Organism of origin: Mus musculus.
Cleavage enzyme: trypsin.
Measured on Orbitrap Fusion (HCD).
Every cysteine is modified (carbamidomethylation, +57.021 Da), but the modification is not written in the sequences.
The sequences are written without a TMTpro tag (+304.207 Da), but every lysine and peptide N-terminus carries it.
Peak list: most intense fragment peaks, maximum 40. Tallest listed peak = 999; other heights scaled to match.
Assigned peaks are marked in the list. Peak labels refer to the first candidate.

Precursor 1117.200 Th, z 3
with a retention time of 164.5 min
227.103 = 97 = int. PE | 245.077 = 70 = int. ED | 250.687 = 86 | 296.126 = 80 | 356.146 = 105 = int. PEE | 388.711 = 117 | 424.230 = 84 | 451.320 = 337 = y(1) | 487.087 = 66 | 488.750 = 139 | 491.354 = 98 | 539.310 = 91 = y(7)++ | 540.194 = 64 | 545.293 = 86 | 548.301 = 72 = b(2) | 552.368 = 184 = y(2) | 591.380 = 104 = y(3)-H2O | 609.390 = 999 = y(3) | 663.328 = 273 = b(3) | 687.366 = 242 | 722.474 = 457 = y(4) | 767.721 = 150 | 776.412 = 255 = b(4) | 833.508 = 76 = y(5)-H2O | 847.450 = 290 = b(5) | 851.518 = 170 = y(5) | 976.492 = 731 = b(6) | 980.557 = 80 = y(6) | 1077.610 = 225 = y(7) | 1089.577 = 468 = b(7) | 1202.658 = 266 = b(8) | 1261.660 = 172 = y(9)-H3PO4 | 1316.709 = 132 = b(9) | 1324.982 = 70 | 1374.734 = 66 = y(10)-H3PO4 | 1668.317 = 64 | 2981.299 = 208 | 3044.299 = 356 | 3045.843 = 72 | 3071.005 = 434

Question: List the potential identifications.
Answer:
- NEDLAELLNGMDEELDS[+79.9663]PEELGTK (99%)

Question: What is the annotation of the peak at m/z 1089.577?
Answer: What appears at m/z 1089.577 is b(7), namely the first 7 residues (NEDLAEL), charge 1+.

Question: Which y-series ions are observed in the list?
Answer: y1, y2, y3, y4, y5, y6 and y7.